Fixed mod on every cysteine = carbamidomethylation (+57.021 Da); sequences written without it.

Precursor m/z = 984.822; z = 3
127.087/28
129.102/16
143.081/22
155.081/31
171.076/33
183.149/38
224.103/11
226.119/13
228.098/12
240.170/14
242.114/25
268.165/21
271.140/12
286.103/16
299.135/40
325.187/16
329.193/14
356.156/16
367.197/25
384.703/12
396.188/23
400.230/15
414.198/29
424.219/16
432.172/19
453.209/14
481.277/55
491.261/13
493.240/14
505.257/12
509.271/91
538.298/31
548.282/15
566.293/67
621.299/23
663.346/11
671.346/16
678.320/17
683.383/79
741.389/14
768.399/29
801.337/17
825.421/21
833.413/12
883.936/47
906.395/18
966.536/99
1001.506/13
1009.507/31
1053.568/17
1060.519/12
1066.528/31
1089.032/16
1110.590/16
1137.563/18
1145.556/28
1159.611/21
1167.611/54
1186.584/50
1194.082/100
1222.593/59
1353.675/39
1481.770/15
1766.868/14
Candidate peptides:
- GP[Oxidation]AGPIGPP[Oxidation]GPAGQP[Oxidation]GDKGEGGSP[Oxidation]GLP[Oxidation]GIAGPR (0.70)
Measured neutral mass: 2951.444 Da
Ion assignments:
127.087/28 [GP-CO internal]
129.102/16 [?]
143.081/22 [a2+]
155.081/31 [GP internal]
171.076/33 [b2+]
183.149/38 [?]
224.103/11 [b3-H2O+]
226.119/13 [AGP internal]
228.098/12 [?]
240.170/14 [?]
242.114/25 [b3+]
268.165/21 [GPI internal]
271.140/12 [a4+]
286.103/16 [P[Oxidation]GD internal]
299.135/40 [b4+]
325.187/16 [GPIG internal]
329.193/14 [y3+]
356.156/16 [GQP[Oxidation]G internal]
367.197/25 [?]
384.703/12 [?]
396.188/23 [b5+]
400.230/15 [y4+]
414.198/29 [P[Oxidation]GDK internal]
424.219/16 [?]
432.172/19 [?]
453.209/14 [?]
481.277/55 [a6+]
491.261/13 [b6-H2O+]
493.240/14 [PP[Oxidation]GPAG internal]
505.257/12 [?]
509.271/91 [b6+]
538.298/31 [a7+]
548.282/15 [b7-H2O+]
566.293/67 [b7+]
621.299/23 [?]
663.346/11 [b8+]
671.346/16 [?]
678.320/17 [?]
683.383/79 [y7+]
741.389/14 [y16++]
768.399/29 [?]
801.337/17 [?]
825.421/21 [?]
833.413/12 [b10+]
883.936/47 [y19++]
906.395/18 [?]
966.536/99 [y10+]
1001.506/13 [b12+]
1009.507/31 [?]
1053.568/17 [y11+]
1060.519/12 [y23++]
1066.528/31 [?]
1089.032/16 [y24++]
1110.590/16 [y12+]
1137.563/18 [?]
1145.556/28 [y25++]
1159.611/21 [?]
1167.611/54 [y13+]
1186.584/50 [b14+]
1194.082/100 [y26++]
1222.593/59 [y27++]
1353.675/39 [y15+]
1481.770/15 [y16+]
1766.868/14 [y19+]

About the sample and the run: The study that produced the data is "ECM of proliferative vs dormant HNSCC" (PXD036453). The study's record names Homo sapiens and Mus musculus. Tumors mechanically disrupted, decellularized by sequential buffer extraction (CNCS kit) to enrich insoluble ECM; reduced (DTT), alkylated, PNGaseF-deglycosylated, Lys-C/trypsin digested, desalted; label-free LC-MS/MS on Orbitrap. The sample: strain: HEp3; material: tumor xenograft; health: head and neck squamous cell carcinoma; tumor state: proliferative; extract: decellularized ECM-enriched insoluble fraction. Proteins were subjected to digestion with trypsin. Analysis was carried out on LTQ Orbitrap Velos.